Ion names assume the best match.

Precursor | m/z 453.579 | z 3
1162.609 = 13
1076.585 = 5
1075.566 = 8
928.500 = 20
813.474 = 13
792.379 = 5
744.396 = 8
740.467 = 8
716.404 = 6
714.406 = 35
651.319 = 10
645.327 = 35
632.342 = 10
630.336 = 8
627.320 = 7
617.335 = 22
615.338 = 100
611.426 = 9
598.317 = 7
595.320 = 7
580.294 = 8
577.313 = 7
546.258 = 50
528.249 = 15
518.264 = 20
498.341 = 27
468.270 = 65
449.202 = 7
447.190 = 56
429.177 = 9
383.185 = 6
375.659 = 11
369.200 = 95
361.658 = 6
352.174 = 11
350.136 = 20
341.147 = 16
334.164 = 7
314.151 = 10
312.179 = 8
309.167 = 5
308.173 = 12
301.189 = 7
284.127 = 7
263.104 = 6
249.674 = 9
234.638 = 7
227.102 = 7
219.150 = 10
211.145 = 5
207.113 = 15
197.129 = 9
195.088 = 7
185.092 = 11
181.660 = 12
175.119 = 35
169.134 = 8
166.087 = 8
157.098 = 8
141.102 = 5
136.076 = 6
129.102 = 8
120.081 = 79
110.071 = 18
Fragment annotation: 175.119 y(1); 312.179 y(2); 369.200 y(3); 468.270 y(4); 234.638 y(4) 2+; 615.338 y(5); 308.173 y(5) 2+; 714.406 y(6); 813.474 y(7); 928.500 y(8); 1075.566 y(9); 1162.609 y(10); 630.336 y(11) 2+; 197.129 b(2); 546.258 b(5); 645.327 b(6); 744.396 b(7); 352.174 y(3)-NH3; 598.317 y(5)-NH3; 528.249 b(5)-H2O; 627.320 b(6)-H2O; 169.134 a(2); 518.264 a(5); 617.335 a(6); 716.404 a(7); 129.102 internal VG-CO; 157.098 internal VG; 185.092 internal PS; 195.088 internal GH; 263.104 internal FD; 350.136 internal SFD; 447.190 internal PSFD; 449.202 internal SFDV; 110.071 imm H; 120.081 imm F
Assignment: VPSFDVVFVGHR (prob. 99%)
Modifications: none
Calculated monoisotopic mass: 1357.7143 Da
Intensity explained: 76%
Backbone bonds with an ion: 11 of 11
Measured neutral mass: 1357.715 Da

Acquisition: The sample analysed here came from Mycobacterium tuberculosis H37Rv. The peptides come from proteins digested with trypsin. Which instrument? Orbitrap Eclipse.